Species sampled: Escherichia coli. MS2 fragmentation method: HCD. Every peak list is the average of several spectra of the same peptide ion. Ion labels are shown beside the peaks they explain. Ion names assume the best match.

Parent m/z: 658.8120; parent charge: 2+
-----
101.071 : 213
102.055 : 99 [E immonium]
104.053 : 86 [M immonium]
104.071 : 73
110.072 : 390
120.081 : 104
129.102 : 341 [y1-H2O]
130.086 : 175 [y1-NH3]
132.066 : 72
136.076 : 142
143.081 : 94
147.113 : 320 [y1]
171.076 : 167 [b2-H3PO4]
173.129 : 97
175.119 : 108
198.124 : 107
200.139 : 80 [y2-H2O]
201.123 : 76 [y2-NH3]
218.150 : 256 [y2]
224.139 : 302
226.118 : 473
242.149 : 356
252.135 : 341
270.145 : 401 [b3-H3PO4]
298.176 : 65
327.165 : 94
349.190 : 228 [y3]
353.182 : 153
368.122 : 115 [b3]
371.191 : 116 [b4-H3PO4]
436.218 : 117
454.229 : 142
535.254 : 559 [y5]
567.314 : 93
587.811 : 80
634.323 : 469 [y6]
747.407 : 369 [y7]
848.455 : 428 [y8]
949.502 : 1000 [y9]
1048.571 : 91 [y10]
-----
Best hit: ST[Phospho]VTTLVGEMAK (tentative, 50%); else S[Phospho]TVTTLVGEMAK (tentative, 45%)
Same sequence; the site is what is uncertain.
Protein match: UDP-N-acetylmuramoylalanine--D-glutamate ligase (murD, P14900) | Location: 117-128 | Taxon: Escherichia coli